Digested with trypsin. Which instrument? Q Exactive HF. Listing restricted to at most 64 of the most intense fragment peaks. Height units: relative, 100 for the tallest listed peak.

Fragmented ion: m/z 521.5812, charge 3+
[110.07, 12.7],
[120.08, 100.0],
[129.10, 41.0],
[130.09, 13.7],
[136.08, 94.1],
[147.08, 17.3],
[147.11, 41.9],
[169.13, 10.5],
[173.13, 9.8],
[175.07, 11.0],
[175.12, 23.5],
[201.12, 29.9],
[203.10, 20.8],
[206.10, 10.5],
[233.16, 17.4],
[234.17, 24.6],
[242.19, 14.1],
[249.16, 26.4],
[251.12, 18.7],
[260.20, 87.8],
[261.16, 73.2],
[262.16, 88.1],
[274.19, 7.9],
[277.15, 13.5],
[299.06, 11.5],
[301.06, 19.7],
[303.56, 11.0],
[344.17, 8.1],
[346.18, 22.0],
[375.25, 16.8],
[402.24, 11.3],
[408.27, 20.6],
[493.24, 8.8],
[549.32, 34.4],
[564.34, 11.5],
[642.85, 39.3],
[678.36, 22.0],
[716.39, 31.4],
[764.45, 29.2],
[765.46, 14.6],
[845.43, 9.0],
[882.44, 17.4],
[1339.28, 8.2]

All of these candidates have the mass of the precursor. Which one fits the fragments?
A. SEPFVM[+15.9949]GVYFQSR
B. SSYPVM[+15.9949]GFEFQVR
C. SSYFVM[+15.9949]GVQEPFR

Answer: B
Looking at matched b and y ions, we get 1 for A, 7 for B and 2 for C.

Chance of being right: 99%
Annotation:
  120.08 F immonium
  136.08 Y immonium
  147.08 a2
  175.07 b2
  175.12 y1
  274.19 y2
  344.17 PVM[+15.9949] internal
  402.24 y3
  549.32 y4
  678.36 y5
  882.44 y7